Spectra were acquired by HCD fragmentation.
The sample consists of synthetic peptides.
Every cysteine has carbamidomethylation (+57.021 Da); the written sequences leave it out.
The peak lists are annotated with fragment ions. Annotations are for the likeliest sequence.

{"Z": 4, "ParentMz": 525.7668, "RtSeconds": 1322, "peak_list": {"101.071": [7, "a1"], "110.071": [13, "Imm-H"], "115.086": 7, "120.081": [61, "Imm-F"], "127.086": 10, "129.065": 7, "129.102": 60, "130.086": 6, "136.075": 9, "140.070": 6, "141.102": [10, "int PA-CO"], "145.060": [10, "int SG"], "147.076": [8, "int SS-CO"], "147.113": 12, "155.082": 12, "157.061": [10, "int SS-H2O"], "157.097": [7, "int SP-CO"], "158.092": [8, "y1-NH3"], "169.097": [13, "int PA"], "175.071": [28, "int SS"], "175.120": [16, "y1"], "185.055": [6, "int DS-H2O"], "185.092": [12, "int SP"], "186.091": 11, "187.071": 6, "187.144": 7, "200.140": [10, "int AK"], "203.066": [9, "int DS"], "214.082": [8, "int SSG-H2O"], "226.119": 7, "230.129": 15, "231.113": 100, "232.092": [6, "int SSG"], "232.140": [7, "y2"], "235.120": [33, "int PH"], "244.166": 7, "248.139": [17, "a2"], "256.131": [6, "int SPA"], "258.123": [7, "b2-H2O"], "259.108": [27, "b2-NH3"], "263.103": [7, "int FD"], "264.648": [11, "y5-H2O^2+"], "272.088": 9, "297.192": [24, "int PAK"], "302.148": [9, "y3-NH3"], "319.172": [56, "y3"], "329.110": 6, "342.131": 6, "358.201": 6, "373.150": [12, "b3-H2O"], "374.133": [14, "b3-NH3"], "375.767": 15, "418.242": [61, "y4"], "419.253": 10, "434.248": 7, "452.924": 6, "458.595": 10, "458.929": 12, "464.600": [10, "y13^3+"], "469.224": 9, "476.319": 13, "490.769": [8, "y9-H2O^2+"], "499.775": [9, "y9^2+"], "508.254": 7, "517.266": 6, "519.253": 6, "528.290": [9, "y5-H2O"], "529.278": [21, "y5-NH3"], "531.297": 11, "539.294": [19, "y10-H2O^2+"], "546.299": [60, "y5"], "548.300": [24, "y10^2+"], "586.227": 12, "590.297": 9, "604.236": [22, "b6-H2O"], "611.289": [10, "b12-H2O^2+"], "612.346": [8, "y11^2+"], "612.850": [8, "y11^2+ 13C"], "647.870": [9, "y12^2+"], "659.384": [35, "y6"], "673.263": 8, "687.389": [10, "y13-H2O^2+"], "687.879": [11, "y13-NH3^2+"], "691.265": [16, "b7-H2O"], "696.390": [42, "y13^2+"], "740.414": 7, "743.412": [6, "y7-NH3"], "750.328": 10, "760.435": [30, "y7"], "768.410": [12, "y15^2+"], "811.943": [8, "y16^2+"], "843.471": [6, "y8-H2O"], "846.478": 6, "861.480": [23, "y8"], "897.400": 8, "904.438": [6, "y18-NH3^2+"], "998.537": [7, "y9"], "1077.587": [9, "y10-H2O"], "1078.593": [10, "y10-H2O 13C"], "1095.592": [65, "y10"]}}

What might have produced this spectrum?
QFDSSGSPAKPHTTLQVSGR
Confidence in the match: 0.99

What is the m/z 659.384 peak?
At m/z 659.384: y6, corresponding to the last 6 residues (LQVSGR), charge 1+.